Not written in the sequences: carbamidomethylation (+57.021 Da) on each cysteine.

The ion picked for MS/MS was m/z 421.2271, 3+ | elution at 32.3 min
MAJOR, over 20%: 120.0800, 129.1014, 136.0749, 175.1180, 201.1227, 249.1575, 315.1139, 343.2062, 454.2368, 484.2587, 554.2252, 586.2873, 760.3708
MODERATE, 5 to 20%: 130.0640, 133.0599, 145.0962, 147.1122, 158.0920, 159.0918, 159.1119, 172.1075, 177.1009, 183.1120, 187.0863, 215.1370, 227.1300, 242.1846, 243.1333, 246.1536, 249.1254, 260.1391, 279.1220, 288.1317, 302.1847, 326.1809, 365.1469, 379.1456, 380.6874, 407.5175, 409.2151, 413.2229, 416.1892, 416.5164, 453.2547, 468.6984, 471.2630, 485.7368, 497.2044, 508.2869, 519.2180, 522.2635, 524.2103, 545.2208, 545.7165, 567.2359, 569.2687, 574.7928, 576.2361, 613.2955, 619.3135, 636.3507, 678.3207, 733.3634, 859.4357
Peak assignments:
mz,ion
175.1180,y1 +R
246.1536,y2 +A
343.2062,y3 +P
172.1075,y3++
471.2630,y4 +Q
586.2873,y5 +D
733.3634,y6 +F
574.7928,y9++ +KTW
242.1846,b2 +IK
158.0920,y1-NH3
326.1809,y3-NH3
453.2547,y4-H2O
454.2368,y4-NH3
569.2687,y5-NH3
120.0800,immonium F
159.0918,immonium W
Candidate: IKTWFDQPAR (0.99)
Mods: none | Molecular formula: C59H88N16O15 | Monoisotopic mass: 1260.6615 Da | Matched intensity: 37% | Bonds covered: 8 of 9 | From protein: Large ribosomal subunit protein eL13 (rpl-13, P91128) | Location: 22-31 | Taxon: Caenorhabditis elegans | Order taken from the database: T3-W4

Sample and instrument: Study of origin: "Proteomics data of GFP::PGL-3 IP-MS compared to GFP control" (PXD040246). Species sampled: Caenorhabditis elegans. Recorded for this sample: material: embryos; treatment: heat stress (26 °C); extract: GFP-Trap immunoprecipitation. The protein sample was treated with trypsin for digestion. Measured on Orbitrap Exploris 480 (HCD).